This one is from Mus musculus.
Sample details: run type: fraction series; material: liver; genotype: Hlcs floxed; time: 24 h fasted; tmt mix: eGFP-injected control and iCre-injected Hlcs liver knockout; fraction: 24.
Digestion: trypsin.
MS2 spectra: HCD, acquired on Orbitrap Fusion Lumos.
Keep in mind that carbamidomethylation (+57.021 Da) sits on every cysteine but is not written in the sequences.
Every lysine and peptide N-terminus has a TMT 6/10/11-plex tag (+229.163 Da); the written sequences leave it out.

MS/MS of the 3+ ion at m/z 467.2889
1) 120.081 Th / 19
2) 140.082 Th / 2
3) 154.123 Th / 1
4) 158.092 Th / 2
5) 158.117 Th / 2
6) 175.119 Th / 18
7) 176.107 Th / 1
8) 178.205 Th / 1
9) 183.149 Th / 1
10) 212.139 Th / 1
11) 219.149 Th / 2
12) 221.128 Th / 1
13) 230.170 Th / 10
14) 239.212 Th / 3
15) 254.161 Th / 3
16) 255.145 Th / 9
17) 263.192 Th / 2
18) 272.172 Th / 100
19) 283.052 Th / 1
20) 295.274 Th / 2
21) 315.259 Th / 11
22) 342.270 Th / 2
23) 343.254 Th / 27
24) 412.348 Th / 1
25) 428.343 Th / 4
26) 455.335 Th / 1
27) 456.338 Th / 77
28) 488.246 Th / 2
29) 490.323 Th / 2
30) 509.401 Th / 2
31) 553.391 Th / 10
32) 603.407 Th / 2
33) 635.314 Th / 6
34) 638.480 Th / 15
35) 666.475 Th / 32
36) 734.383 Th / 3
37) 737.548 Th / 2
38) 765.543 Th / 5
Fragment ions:
175.119,y1 +R
272.172,y2 +P
488.246,y4 +TD
635.314,y5 +F
734.383,y6 +V
343.254,b1 +I
456.338,b2 +L
553.391,b3 +P
666.475,b4 +L
765.543,b5 +V
158.092,y1-NH3
254.161,y2-H2O
255.145,y2-NH3
315.259,a1
428.343,a2
638.480,a4
737.548,a5
120.081,imm F
230.170,whole tag
Top candidate: ILPLVFTDPR
Confidence: 99%
Modifications: only the fixed ones
Formula: C64[13C]4H111N14[15N]O16
Mass error: +0.8 ppm
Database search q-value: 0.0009
From protein: Flavin-containing monooxygenase 5 (Fmo5, P97872)
Termini: one end was not made by the enzyme
Order not fixed by the main ion series: T7-D8